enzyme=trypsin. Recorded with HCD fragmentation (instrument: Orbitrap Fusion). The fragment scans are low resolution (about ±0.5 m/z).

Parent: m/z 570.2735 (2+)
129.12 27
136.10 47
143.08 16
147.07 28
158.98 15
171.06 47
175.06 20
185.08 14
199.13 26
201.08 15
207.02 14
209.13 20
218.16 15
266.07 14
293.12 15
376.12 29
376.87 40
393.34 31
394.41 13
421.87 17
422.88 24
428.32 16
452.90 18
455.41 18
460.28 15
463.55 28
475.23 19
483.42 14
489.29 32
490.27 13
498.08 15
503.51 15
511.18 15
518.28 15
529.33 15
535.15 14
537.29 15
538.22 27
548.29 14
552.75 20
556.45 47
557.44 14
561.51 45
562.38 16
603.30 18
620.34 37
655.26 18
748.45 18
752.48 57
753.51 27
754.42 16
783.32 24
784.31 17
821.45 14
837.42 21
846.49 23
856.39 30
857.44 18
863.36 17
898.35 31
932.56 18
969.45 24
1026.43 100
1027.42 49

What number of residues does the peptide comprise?
Number of residues: 10.

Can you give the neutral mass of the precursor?
Applying (m/z − 1.00728) × 2 yields 1138.532 Da.

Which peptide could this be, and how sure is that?
IGADYMINDK
Estimated probability: 99%

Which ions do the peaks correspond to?
147.07	y1
376.12	y3
489.29	y4
620.34	y5
783.32	y6
898.35	y7
969.45	y8
1026.43	y9
171.06	b2
129.12	y1-H2O
143.08	a2
561.51	parent-H2O++
136.10	imm. Y
490.27	y4 13C
1027.42	y9 13C

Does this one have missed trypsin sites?
No missed cleavages.

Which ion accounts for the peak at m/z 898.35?
m/z: 898.35 | Ion: y7 | Description: the last 7 residues (DYMINDK), charge 1+

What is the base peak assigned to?
Ion y9 is the peak at m/z 1026.43: the last 9 residues (GADYMINDK), charge 1+.